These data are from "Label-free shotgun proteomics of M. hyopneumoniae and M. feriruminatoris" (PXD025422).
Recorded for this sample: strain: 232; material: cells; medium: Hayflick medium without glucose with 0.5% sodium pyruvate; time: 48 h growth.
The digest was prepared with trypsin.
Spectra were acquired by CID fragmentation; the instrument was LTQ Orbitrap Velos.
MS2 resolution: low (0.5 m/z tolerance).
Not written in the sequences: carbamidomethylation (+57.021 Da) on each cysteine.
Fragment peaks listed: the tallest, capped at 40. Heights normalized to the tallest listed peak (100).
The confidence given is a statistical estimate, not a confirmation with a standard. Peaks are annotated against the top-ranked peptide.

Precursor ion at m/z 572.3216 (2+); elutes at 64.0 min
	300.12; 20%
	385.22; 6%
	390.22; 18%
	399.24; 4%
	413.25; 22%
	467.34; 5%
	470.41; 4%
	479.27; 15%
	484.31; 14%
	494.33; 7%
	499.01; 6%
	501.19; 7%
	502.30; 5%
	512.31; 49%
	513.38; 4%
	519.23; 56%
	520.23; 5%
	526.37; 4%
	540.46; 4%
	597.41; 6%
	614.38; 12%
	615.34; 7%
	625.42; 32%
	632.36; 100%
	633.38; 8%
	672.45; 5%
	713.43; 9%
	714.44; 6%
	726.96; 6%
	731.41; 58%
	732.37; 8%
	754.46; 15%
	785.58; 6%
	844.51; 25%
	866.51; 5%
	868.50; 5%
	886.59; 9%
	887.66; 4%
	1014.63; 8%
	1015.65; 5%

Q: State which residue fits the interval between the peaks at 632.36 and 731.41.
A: Subtraction gives 99.05, which matches the residue mass of valine (V) (99.07).

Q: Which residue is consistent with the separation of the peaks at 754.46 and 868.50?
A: Gap 114.04: asparagine (N), residue mass 114.04.

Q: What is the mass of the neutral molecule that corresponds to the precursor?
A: The expression (m/z − 1.00728) × 2 evaluates to 1142.629 Da.

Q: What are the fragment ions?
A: {"y3+": 390.22, "y4+": 519.23, "y5+": 632.36, "y6+": 731.41, "y7+": 844.51, "y8++": 479.27, "b3+": 300.12, "b4+": 413.25, "b5+": 512.31, "b6+": 625.42, "b7+": 754.46, "b8+": 868.50, "y4-H2O+": 501.19, "y5-H2O+": 614.38, "y6-H2O+": 713.43, "b5-H2O+": 494.33, "a4+": 385.22, "a5+": 484.31, "a6+": 597.41, "b5+ isotope": 513.38, "y4+ isotope": 520.23, "y5+ isotope": 633.38, "y6+ isotope": 732.37}

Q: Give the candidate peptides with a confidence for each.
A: GEILVLENTR, 0.99

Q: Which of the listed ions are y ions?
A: y3, y4, y5, y6, y7 and y8.

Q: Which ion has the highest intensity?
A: The signal at m/z 632.36 is annotated y5+: the last 5 residues (LENTR), charge 1+.